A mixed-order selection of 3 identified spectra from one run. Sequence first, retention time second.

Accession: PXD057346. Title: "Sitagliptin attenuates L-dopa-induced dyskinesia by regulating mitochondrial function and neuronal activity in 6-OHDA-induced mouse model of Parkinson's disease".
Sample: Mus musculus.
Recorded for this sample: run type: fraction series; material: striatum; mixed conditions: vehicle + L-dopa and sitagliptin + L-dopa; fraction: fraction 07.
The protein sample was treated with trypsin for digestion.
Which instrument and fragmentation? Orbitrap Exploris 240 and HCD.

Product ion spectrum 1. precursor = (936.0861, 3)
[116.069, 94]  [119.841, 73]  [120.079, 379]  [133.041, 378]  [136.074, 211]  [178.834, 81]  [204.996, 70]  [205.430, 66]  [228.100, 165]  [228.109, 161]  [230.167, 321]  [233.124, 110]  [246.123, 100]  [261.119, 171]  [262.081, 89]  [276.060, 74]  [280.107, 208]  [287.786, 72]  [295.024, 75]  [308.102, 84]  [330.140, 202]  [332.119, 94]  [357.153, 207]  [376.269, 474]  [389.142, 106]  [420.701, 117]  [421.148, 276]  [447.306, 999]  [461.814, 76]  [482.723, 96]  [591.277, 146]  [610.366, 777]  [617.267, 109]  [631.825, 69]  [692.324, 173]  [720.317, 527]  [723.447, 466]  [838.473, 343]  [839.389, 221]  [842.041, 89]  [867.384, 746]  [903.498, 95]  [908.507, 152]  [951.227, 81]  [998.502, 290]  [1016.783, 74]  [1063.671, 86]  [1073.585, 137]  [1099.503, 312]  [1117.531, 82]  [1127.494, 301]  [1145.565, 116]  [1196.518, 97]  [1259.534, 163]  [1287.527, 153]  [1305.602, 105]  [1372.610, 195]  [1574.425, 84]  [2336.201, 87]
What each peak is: 376.269 -> y1 +K[TMT6plex], 447.306 -> y2 +A, 610.366 -> y3 +Y, 723.447 -> y4 +L, 838.473 -> y5 +D, 998.502 -> y6 +C[Carbamidomethyl], 1145.565 -> y7 +F, 1305.602 -> y8 +C[Carbamidomethyl], 591.277 -> b5, 720.317 -> b6 +E, 867.384 -> b7 +F, 482.723 -> b8^2+ +P, 1127.494 -> b9 +Y, 1287.527 -> b10 +C[Carbamidomethyl], 692.324 -> a6, 839.389 -> a7, 1099.503 -> a9, 1259.534 -> a10, 233.124 -> int(PY-CO), 261.119 -> int(PY), 262.081 -> int(TC[Carbamidomethyl]), 276.060 -> int(C[Carbamidomethyl]D), 280.107 -> int(C[Carbamidomethyl]F-CO), 308.102 -> int(C[Carbamidomethyl]F), 389.142 -> int(C[Carbamidomethyl]DL), 421.148 -> int(PYC[Carbamidomethyl]), 120.079 -> immonium F, 133.041 -> immonium C(cam), 136.074 -> immonium Y, 230.167 -> intact tag
Proposed peptide: FTARDEFPYC[Carbamidomethyl]LTC[Carbamidomethyl]FC[Carbamidomethyl]DLYAK[TMT6plex]
Est. probability: 0.99
Also possible: none in contention
tR = 95.2 min

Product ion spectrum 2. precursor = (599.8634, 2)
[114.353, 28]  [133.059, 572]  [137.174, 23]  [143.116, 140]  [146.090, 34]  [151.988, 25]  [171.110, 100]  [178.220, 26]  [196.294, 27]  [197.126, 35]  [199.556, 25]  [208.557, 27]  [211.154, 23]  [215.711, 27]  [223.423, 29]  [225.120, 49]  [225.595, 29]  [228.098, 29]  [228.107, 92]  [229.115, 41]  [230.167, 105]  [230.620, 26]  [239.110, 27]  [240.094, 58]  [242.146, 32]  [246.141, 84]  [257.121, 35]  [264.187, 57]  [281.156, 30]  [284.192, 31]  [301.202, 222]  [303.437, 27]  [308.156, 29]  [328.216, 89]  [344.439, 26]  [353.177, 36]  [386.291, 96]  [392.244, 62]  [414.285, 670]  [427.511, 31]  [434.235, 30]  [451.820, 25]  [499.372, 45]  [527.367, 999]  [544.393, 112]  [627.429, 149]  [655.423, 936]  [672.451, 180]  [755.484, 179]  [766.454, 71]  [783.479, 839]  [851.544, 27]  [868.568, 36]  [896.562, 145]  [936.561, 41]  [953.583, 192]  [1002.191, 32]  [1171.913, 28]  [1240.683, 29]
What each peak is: 133.059 -> y1 +N, 246.141 -> y2 +L, 301.202 -> b1 +[TMT6plex]-A, 414.285 -> b2 +I, 527.367 -> b3 +L, 655.423 -> b4 +Q, 783.479 -> b5 +Q, 896.562 -> b6 +L, 953.583 -> b7 +G, 229.115 -> y2-NH3, 766.454 -> b5-NH3, 936.561 -> b7-NH3, 386.291 -> a2, 499.372 -> a3, 627.429 -> a4, 755.484 -> a5, 868.568 -> a6, 143.116 -> int(LG-CO), 171.110 -> int(LG), 242.146 -> int(LQ), 257.121 -> int(QQ), 284.192 -> int(LGL), 230.167 -> intact tag
Proposed peptide: [TMT6plex]-AILQQLGLN
Est. probability: 0.99
Also possible: none in contention
tR = 101.6 min

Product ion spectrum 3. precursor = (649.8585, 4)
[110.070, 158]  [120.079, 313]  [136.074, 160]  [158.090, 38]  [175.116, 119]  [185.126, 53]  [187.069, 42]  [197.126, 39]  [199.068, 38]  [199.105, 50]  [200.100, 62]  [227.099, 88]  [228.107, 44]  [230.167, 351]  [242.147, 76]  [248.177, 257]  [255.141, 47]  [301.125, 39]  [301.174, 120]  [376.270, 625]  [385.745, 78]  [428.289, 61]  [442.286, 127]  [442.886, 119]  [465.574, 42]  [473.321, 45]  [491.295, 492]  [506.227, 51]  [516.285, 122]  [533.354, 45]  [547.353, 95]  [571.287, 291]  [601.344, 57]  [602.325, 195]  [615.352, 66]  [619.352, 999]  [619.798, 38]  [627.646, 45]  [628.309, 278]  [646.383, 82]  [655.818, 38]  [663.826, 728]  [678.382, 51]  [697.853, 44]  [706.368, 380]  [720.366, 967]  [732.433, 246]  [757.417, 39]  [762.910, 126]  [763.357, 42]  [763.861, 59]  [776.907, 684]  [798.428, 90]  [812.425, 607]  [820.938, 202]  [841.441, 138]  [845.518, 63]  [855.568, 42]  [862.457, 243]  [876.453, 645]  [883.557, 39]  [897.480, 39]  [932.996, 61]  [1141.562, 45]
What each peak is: 376.270 -> y1 +K[TMT6plex], 491.295 -> y2 +D, 619.352 -> y3 +Q, 732.433 -> y4 +I, 845.518 -> y5 +L, 506.227 -> b4, 1141.562 -> b7 +YK[TMT6plex]D, 571.287 -> b7^2+, 628.309 -> b8^2+ +N, 663.826 -> b9^2+ +A, 442.886 -> b9^3+, 720.366 -> b10^2+ +L, 776.907 -> b11^2+ +L, 812.425 -> b12^2+ +A, 876.453 -> b13^2+ +Q, 932.996 -> b14^2+ +L, 601.344 -> y3-H2O, 602.325 -> y3-NH3, 301.174 -> y3-H2O^2+, 619.798 -> b8-NH3^2+, 185.126 -> int(AL), 187.069 -> int(GE), 200.100 -> int(AQ), 242.147 -> int(QL), 136.074 -> immonium Y, 230.167 -> intact tag
Proposed peptide: YRGEYK[TMT6plex]DNALLAQLIQDK[TMT6plex]
Est. probability: 0.99
Also possible: none in contention
tR = 74.0 min